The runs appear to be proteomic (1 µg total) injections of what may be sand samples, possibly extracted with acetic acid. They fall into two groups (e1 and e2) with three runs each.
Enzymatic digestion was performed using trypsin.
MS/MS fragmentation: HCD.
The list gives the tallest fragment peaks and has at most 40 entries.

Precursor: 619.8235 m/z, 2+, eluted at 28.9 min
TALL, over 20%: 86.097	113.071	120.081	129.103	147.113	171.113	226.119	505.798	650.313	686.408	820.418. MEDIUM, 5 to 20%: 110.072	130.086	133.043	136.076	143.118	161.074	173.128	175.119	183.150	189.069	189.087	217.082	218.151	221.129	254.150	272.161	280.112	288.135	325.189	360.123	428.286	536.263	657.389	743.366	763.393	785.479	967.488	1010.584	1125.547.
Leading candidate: IGTFGINSNSTK [99%]
Modifications: none
Formula: C53H87N15O19
Intensity explained: 56%
Cleavages seen: 8 of 11
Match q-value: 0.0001
Marked peaks: {"86.10": "immonium L/I", "120.08": "immonium F", "129.10": "y_1-H2O", "130.09": "y_1-NH3", "143.12": "a_2", "147.11": "y_1", "171.11": "b_2", "189.09": "internal ST", "254.15": "b_3-H2O", "272.16": "b_3", "536.26": "y_5", "650.31": "y_6", "763.39": "y_7", "820.42": "y_8", "967.49": "y_9", "1125.55": "y_11"}